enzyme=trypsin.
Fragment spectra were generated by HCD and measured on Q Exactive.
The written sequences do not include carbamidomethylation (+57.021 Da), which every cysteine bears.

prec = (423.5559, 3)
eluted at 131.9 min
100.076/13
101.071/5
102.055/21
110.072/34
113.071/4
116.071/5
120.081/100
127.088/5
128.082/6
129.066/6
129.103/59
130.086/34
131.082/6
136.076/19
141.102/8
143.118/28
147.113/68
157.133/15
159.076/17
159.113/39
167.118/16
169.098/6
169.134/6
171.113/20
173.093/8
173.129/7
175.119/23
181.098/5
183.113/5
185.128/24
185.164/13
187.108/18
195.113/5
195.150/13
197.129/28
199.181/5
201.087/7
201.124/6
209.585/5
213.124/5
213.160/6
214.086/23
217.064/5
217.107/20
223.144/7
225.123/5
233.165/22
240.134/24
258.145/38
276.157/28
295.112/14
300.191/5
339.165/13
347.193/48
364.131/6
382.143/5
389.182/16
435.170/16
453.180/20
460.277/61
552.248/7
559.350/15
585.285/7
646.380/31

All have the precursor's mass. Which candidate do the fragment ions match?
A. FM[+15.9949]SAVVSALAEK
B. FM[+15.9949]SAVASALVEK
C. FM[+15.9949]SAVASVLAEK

C, namely FM[+15.9949]SAVASVLAEK. Looking at matched b and y ions, we get 8 for A, 8 for B and 10 for C.

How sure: 0.99
Matched peaks: 102.055 (imm. E), 120.081 (imm. F), 129.103 (y1-H2O), 130.086 (y1-NH3), 131.082 (int SA-CO), 143.118 (int AV-CO), 147.113 (y1), 157.133 (int LA-CO), 159.076 (int SA), 159.113 (int SV-CO), 169.098 (int SV-H2O), 171.113 (int AV), 173.093 (int AE-CO), 185.128 (int LA), 185.164 (int VL-CO), 187.108 (int SV), 201.087 (int AE), 213.160 (int VL), 258.145 (y2-H2O), 276.157 (y2), 295.112 (b2), 300.191 (int SVL), 347.193 (y3), 364.131 (b3-H2O), 382.143 (b3), 389.182 (b4-CH4SO), 435.170 (b4-H2O), 453.180 (b4), 460.277 (y4), 552.248 (b5), 559.350 (y5), 646.380 (y6)